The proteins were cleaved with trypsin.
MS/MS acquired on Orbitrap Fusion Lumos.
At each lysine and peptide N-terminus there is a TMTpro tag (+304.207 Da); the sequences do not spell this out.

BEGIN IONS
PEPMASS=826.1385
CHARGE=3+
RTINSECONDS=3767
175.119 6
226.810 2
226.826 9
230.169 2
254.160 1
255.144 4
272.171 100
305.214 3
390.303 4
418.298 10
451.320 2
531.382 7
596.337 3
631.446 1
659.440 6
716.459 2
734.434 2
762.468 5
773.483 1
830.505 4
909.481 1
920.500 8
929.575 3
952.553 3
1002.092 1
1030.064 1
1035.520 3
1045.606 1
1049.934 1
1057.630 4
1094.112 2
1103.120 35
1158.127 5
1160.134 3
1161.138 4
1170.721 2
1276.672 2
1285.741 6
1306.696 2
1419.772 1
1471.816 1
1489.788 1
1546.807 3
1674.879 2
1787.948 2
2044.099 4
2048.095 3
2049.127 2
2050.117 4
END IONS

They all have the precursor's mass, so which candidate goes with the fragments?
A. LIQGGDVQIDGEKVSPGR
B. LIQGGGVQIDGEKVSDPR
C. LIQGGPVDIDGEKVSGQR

Answer: B

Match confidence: very strong, 99%
Explained peaks: 175.12: y1 | 254.16: y2-H2O | 255.14: y2-NH3 | 272.17: y2 | 305.21: intact tag | 390.30: a1 | 418.30: b1 | 531.38: b2 | 596.34: y8(2+) | 631.45: a3 | 659.44: b3 | 716.46: b4 | 734.43: internal KVSD | 773.48: b5 | 830.51: b6 | 909.48: y15(2+) | 929.58: b7 | 952.55: b13(2+) | 1002.09: b14(2+) | 1030.06: y17(2+) | 1045.61: b15(2+) | 1057.63: b8 | 1094.11: b16-H2O(2+) | 1103.12: b16(2+) | 1170.72: b9 | 1285.74: b10 | 1306.70: y9 | 1419.77: y10 | 1471.82: b12